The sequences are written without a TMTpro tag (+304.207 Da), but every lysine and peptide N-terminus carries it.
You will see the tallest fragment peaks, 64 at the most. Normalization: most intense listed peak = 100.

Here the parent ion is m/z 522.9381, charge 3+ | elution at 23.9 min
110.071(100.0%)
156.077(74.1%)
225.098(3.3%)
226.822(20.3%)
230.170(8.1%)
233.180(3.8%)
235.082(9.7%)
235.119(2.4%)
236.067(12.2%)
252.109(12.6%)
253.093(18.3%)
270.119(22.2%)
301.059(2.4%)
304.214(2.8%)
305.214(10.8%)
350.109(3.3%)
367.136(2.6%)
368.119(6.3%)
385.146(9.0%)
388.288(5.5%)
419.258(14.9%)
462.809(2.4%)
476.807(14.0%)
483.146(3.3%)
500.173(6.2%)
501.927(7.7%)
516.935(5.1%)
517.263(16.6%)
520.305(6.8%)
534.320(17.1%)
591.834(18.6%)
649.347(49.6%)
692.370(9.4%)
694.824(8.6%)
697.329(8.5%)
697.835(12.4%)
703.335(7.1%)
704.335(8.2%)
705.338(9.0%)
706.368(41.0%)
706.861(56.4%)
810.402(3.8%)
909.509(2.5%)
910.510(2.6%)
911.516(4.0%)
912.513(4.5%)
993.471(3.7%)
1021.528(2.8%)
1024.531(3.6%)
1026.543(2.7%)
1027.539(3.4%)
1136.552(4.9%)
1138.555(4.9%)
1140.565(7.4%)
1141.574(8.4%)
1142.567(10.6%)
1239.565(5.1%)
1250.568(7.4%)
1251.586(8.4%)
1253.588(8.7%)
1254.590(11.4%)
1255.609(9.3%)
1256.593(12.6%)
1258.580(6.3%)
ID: NTKDDDNH (0.99)
Elemental formula: C52[13C]14H105N15[15N]4O24 | Calculated mass: 1565.7931 Da | Precursor error: -0.4 ppm | Bond coverage: 7 of 7 | Species: Bdellovibrio bacteriovorus | Stretches of unproven order: none
Fragment ions: y1 +H = 156.077, y2 +N = 270.119, y3 +D = 385.146, y4 +D = 500.173, b1 +N = 419.258, b2 +T = 520.305, b3^2+ +K = 476.807, b4^2+ +D = 534.320, b5^2+ +D = 591.834, b6^2+ +D = 649.347, b7^2+ +N = 706.368, y2-18 = 252.109, y2-17 = 253.093, y3-18 = 367.136, y3-17 = 368.119, y4-17 = 483.146, parent-18^3+ = 516.935, parent-17^3+ = 517.263, immonium H = 110.071, cleaved tag = 305.214

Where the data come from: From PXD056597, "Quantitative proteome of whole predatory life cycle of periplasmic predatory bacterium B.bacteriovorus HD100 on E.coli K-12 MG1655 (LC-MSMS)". The sample comes from Bdellovibrio bacteriovorus HD100. Conditions of this sample: strain: HD100 and K-12 MG1655; material: cell pellet; genotype: wild type; medium: Ca/HEPES buffer. The protein sample was treated with trypsin for digestion. The mass spectrometer was Orbitrap Fusion Lumos.